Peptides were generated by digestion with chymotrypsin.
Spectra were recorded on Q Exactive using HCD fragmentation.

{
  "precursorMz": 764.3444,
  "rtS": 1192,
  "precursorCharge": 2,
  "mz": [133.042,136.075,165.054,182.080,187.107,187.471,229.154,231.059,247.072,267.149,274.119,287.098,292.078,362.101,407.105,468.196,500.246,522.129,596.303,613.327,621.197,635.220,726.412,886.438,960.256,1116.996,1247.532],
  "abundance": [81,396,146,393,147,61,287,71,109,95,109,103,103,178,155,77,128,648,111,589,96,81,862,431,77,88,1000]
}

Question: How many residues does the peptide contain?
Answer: Peptide length = 13 residues.

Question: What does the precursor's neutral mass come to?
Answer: 1526.674 Da, where the mass equals 2 times (m/z − 1.00728).

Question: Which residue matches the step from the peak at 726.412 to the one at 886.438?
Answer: The gap amounts to 160.026; the matching residue is cysteine (C) with carbamidomethylation at residue mass 160.031.

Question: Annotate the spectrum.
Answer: 133.042 (C(cam) immonium), 136.075 (Y immonium), 182.080 (y1), 231.059 (int(DD)), 247.072 (int(MD)), 274.119 (int(IC(+57.02))), 292.078 (int(C(+57.02)M)), 362.101 (int(MDD)), 407.105 (int(C(+57.02)MD)), 500.246 (b5), 522.129 (int(C(+57.02)MDD)), 596.303 (b6-NH3), 613.327 (b6), 726.412 (b7), 886.438 (b8), 1247.532 (b11)

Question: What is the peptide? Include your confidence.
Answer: KAGDQIIC(+57.02)MDDVY
How sure: 99%